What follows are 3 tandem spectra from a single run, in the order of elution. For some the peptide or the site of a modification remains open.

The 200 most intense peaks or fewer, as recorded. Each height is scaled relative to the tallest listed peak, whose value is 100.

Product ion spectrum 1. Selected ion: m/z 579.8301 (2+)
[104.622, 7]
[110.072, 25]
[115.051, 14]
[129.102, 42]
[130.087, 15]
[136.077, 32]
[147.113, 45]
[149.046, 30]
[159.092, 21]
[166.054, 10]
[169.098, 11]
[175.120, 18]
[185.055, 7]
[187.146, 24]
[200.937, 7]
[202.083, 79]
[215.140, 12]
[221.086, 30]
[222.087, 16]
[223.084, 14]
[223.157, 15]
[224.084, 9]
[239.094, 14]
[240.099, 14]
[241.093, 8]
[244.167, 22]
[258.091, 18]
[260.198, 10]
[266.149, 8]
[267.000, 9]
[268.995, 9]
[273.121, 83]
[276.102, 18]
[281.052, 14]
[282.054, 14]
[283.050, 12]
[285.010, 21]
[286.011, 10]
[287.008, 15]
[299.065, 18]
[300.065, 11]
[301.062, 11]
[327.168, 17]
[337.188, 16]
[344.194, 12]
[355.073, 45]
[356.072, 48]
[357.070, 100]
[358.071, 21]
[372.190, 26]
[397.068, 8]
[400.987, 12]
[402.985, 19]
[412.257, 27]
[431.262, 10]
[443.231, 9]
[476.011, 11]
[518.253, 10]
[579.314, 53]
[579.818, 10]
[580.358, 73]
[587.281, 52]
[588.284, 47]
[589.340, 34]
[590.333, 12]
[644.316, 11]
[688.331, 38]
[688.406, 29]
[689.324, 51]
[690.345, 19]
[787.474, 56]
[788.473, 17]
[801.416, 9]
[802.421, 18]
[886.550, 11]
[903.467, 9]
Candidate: NSALQSLNALK
How sure: 30%
Other candidates: none found
Peaks accounted for: y1-H2O = 129.10, y1-NH3 = 130.09, y1 = 147.11, b2-NH3 = 185.06, b2 = 202.08, y2 = 260.20, b3 = 273.12, y8 = 886.55

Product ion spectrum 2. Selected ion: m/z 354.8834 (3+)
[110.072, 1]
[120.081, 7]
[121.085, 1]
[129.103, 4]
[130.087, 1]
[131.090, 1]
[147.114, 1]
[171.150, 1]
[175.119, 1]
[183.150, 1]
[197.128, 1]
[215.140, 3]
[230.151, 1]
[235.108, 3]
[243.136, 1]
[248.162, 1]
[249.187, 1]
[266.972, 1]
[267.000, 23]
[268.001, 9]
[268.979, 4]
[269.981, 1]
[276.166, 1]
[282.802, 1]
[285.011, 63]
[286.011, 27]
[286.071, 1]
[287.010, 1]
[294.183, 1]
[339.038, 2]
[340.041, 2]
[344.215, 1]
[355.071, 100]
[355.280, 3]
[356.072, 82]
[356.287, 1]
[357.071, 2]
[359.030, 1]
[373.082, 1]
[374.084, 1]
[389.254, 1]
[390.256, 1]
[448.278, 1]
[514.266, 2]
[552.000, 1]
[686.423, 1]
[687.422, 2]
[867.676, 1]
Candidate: KFAQVIGATK
How sure: 60%
Other candidates: none found
Peaks accounted for: imm. F = 120.08, imm. F 13C = 121.09, y1-H2O = 129.10, y1-NH3 = 130.09, y1 = 147.11, y2-H2O = 230.15, y2 = 248.16, b2 = 276.17, b6++ = 344.22, b6 = 687.42

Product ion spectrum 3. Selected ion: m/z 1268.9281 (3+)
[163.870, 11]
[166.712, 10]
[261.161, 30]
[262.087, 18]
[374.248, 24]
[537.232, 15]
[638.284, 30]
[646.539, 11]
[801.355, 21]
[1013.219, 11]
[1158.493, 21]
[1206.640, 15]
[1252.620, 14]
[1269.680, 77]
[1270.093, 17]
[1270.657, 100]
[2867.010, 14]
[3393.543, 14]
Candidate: LFILNTYNAGTPFNFSTSGVM[Oxidation]NELNNQYTNM[Oxidation]EK
How sure: 60%
Other candidates: none found
Peaks accounted for: b2 = 261.16, b3 = 374.25, y4 = 537.23, y5 = 638.28, y6 = 801.36

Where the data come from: The biological source of the sample is Saccharomyces cerevisiae. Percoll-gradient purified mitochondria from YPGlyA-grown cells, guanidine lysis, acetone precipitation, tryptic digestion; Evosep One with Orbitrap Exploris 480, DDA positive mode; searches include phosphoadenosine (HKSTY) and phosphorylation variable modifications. Sample conditions: material: mitochondria; genotype: wild type; method: Orbitrap Exploris 480, DDA positive mode. Peptides were produced with trypsin as the protease. The experiment used HCD for fragmentation.